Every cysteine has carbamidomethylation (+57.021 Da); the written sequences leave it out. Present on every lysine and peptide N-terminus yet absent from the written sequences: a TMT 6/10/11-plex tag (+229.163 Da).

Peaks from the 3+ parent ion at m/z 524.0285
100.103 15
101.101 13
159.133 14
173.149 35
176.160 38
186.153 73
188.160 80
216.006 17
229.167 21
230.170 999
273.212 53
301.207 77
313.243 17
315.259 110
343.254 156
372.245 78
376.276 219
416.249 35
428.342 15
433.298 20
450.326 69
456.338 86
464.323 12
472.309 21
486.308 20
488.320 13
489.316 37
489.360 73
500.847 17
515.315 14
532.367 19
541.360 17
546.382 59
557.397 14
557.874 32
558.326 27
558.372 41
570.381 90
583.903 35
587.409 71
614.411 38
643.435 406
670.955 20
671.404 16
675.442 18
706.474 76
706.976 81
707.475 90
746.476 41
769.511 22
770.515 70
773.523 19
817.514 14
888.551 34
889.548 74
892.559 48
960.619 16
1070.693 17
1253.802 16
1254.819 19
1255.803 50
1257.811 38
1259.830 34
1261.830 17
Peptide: LLNKPGLK
Estimated confidence: tentative
Could also be: ILNKPGLK (tentative)
The sequence fits with Ile and with Leu.
Precursor neutral mass: 1569.064 Da
Labelled peaks, assuming the first:
| m/z | ion |
|---|---|
| 230.170 | whole tag |
| 315.259 | a_1 |
| 343.254 | b_1 |
| 376.276 | y_1 |
| 428.342 | a_2 |
| 456.338 | b_2 |
| 464.323 | b_4 2+ |
| 489.360 | y_2 |
| 500.847 | y_5 2+ |
| 541.360 | b_6 2+ |
| 546.382 | y_3 |
| 557.874 | y_6 2+ |
| 558.372 | y_6 2+ isotope |
| 570.381 | b_3 |
| 614.411 | y_7 2+ |
| 643.435 | y_4 |

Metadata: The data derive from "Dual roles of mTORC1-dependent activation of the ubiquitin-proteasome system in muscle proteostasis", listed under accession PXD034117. In terms of species, the sample is from Mus musculus. Recorded for this sample: material: skeletal muscle. Peptides were produced with trypsin as the protease. Instrument used: Q Exactive HF.